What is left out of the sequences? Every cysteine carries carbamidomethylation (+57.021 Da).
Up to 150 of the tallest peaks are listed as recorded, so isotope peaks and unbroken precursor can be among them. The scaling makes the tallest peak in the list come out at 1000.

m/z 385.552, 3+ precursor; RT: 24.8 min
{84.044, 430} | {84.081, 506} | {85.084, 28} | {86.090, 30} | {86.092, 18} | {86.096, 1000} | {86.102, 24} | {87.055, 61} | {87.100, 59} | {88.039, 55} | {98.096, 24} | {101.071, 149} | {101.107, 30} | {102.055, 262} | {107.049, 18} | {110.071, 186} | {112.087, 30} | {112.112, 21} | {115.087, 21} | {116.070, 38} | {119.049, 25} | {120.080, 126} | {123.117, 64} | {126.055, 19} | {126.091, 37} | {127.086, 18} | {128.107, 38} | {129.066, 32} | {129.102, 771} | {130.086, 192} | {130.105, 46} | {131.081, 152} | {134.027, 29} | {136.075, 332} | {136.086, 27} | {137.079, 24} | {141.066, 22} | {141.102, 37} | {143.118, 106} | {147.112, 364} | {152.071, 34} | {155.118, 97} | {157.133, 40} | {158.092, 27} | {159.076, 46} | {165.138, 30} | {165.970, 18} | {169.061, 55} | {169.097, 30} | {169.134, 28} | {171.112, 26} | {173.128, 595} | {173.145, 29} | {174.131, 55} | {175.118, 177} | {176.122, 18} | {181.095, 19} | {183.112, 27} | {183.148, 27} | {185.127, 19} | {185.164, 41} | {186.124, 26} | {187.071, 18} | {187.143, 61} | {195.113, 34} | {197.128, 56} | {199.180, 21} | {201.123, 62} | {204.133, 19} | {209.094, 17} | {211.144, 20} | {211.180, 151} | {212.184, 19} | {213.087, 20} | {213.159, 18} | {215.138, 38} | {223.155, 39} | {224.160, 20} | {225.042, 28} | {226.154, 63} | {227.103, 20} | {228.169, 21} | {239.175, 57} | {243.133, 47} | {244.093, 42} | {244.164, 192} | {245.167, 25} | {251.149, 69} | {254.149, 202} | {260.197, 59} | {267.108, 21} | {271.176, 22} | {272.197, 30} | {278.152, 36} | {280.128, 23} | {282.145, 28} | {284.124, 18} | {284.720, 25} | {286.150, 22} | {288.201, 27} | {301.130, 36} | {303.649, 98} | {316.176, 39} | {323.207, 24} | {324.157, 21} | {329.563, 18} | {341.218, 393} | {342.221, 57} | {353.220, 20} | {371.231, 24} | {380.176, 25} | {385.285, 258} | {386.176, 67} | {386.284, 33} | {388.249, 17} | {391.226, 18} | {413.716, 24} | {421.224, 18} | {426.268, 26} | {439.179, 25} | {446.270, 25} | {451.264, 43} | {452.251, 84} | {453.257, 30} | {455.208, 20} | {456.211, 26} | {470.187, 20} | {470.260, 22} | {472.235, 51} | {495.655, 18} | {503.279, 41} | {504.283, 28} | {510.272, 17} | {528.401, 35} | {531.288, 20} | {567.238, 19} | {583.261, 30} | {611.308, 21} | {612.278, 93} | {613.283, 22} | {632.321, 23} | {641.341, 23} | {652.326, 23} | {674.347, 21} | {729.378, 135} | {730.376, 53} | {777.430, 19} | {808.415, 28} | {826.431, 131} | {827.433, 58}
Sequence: TVKPPEDQLK, 99%
Mods: none
Elemental formula: C51H87N13O17
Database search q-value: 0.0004
Source protein: Probable helicase with zinc finger domain (HELZ, P42694)
Organism: Homo sapiens
Order not shown by the fragments: T1-V2
Fragment assignments: immonium E-H2O 84.044; immonium K-NH3 84.081; immonium K-NH3 isotope 85.084; immonium L/I 86.096; immonium L/I isotope 87.100; immonium D 88.039; immonium Q 101.071; immonium K 101.107; immonium E 102.055; y1-H2O 129.102; y1-NH3 130.086; y1-H2O isotope 130.105; y1 147.112; a2 173.128; a2 isotope 174.131; b2-H2O 183.112; b2 201.123; y2 260.197; int KPP 323.207; int PPE 324.157; y3-NH3 371.231; y3 388.249; y7++ 413.716; b4 426.268; int PPED 439.179; int KPPE 452.251; int KPPE isotope 453.257; int PEDQ 470.187; y4 503.279; y4 isotope 504.283; int PPEDQ 567.238; y5 632.321; y6 729.378; y6 isotope 730.376; y7-H2O 808.415; y7 826.431; y7 isotope 827.433

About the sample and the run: Species listed for the study: Caenorhabditis elegans and Homo sapiens. Protease: trypsin. Fragmentation was carried out by HCD, with Q Exactive HF as the instrument.